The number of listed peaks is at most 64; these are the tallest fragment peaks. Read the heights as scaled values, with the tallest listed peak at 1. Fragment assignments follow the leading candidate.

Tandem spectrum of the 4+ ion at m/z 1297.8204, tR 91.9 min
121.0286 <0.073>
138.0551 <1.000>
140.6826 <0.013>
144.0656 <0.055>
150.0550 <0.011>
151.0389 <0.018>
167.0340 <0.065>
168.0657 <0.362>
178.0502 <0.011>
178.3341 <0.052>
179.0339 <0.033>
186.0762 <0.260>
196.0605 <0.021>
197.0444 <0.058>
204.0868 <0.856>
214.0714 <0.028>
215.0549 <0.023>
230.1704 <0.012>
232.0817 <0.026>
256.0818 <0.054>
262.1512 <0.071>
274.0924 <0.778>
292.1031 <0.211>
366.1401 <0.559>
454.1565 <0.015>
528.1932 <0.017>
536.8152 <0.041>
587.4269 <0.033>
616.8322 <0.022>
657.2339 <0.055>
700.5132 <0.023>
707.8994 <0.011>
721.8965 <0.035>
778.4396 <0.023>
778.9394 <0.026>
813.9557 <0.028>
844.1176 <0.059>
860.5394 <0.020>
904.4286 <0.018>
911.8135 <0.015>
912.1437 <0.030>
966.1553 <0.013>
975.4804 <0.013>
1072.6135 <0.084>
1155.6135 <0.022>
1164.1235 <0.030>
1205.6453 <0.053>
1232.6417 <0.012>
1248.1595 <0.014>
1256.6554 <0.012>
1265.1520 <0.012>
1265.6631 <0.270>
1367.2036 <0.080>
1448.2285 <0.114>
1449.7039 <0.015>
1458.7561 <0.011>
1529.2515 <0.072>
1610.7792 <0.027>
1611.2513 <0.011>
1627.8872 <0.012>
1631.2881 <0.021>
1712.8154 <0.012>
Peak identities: 262.1512 [y2], 587.4269 [b1], 700.5132 [b2], 860.5394 [b3], 1072.6135 [b5], 536.8152 [b5^2], 1232.6417 [b6], 616.8322 [b6^2], 721.8965 [b8^2], 778.4396 [b9^2], 813.9557 [b10^2], 1449.7039 [y13-18], 138.0551 [ox HexNAc fragment], 144.0656 [ox HexNAc fragment], 168.0657 [ox HexNAc-2H2O], 186.0762 [ox HexNAc-H2O], 204.0868 [ox HexNAc], 274.0924 [ox NeuAc-H2O], 292.1031 [ox NeuAc], 366.1401 [ox HexHexNAc], 528.1932 [ox Hex2HexNAc], 657.2339 [ox HexHexNAcNeuAc], 844.1176 [Y1^3], 911.8135 [Y2^3], 1164.1235 [Y0^2], 1265.6631 [Y1^2], 1367.2036 [Y2^2], 1448.2285 [Y3^2], 1529.2515 [Y4^2], 230.1704 [intact tag], 778.9394 [b9^2 M+1], 912.1437 [Y2^3 M+1]
Proposed peptide: [TMT6plex]-K[TMT6plex]LC[Carbamidomethyl]PDC[Carbamidomethyl]PLLAPLN[Glycan:HexNAc5Hex6NeuAc3]DSR
Reliability: 0.90
Mods: a TMT 6/10/11-plex tag on the N-terminus, a TMT 6/10/11-plex tag on K1, carbamidomethylation on C3, carbamidomethylation on C6 and an N-glycan of composition HexNAc5Hex6NeuAc3 on N13; Calculated mass: 5187.2544 Da; Precursor mass error: -0.4 ppm; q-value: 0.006; Protein match: Alpha-2-HS-glycoprotein (AHSG, P12763); Protein's organism: Bos taurus; Measured neutral mass: 5187.252 Da; Order taken from the database: P4-D5, P7-L8, P11-D14, S15-R16

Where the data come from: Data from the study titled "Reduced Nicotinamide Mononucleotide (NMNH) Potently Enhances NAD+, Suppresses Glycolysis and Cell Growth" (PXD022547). The sample was taken from Homo sapiens. Experimental condition: material: cultured cells. Enzyme used for proteolysis: trypsin. How were the spectra acquired? On Orbitrap Fusion Lumos, using HCD.